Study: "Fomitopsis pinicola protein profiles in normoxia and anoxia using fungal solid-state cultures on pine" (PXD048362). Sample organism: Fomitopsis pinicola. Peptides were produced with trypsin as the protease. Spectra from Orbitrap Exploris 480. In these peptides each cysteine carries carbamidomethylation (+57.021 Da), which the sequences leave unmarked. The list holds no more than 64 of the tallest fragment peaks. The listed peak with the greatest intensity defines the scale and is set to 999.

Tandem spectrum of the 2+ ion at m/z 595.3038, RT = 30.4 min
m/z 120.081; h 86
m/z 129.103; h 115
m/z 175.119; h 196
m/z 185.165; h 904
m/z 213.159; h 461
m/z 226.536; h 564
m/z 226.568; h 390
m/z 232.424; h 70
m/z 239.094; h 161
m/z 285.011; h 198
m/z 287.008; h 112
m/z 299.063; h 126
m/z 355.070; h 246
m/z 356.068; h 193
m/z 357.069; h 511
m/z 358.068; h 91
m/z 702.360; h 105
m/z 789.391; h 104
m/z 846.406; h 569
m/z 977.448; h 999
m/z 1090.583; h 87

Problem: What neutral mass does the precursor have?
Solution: The expression (m/z − 1.00728) × 2 evaluates to 1188.593 Da.

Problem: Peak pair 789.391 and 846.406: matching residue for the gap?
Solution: Between the peaks lies a gap of 57.015, matching glycine (G), for which the residue mass is 57.021.

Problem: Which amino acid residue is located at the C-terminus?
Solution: Arginine, i.e. R.

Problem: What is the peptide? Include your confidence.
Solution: VIMGSANINDR, high, 99%

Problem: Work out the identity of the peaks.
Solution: y(1) at 175.119 | a(2) at 185.165 | b(2) at 213.159 | y(6) at 702.360 | y(7) at 789.391 | y(8) at 846.406 | y(9) at 977.448

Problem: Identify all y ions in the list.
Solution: y1, y6, y7, y8 and y9.

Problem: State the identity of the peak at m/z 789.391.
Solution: At m/z 789.391: y(7), corresponding to the last 7 residues (SANINDR), charge 1+.

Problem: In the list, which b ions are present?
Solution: b2.

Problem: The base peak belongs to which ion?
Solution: Assignment for m/z 977.448: y(9), i.e. the last 9 residues (MGSANINDR), charge 1+.